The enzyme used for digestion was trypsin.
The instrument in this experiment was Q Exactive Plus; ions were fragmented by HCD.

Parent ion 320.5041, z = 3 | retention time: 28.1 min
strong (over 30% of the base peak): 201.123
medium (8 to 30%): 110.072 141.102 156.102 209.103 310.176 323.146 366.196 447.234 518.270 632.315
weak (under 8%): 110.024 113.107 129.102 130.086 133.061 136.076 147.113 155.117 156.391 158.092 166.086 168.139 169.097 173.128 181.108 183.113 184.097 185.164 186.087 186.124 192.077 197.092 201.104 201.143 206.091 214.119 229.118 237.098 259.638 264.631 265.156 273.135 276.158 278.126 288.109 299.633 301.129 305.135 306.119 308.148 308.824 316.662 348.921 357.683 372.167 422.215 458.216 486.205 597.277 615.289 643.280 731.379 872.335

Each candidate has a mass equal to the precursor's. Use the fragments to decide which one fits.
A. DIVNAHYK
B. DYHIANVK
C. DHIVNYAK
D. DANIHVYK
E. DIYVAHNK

A. Matched b and y fragment ions: 10 for A, 1 for B, 1 for C, 2 for D and 4 for E.

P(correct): 99%
Ion assignments: a2 201.123 | y5 632.315 | y4 518.270 | Imm-H 110.072 | NAH internal 323.146 | y2 310.176 | y3 447.234 | y6 2+ 366.196 | AH internal 209.103 | y5-NH3 615.289 | y5 2+ 316.662 | HY internal 301.129 | VN internal 214.119 | y1-H2O 129.102 | AHY internal 372.167 | y1 147.113 | NAHY internal 486.205 | NA-CO internal 158.092 | Imm-Y 136.076 | y1-NH3 130.086 | b2 229.118 | y5-NH3 2+ 308.148 | y6-NH3 2+ 357.683 | HY-CO internal 273.135 | VN-CO internal 186.124 | AH-CO internal 181.108 | y6 731.379 | VNAH internal 422.215 | NA internal 186.087 | y4 2+ 259.638